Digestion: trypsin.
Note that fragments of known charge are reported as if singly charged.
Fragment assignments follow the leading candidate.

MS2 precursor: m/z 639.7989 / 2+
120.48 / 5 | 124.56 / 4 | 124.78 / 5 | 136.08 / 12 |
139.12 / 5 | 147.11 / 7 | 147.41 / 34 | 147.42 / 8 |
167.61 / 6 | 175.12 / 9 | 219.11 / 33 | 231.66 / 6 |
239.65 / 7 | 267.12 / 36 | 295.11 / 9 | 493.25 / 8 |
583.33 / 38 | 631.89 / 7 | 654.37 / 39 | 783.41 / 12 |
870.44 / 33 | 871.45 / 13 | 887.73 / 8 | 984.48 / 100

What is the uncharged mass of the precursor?
1277.583 Da, obtained as 2 × (m/z − 1.00728).

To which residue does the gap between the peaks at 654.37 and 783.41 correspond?
The gap amounts to 129.04; the matching residue is glutamate (E) at residue mass 129.04.

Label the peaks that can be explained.
y(1)	175.12
y(5)	583.33
y(6)	654.37
y(7)	783.41
y(8)	870.44
y(9)	984.48
b(2)	295.11
a(2)	267.12
immonium Y	136.08

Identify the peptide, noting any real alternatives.
YMNSEAGTLHR
Estimated confidence: 99%

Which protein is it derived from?
Ankyrin-3 isoform X1 (LOC118280717, A0A9R0DXM4, Spodoptera frugiperda), residues 868 to 878; number of other genes with the same peptide: 2.

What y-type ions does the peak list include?
y1, y5, y6, y7, y8 and y9.

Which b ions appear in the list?
b2.

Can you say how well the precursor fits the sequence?
Taking 639.7984 as the calculated m/z, the error equals +0.8 ppm.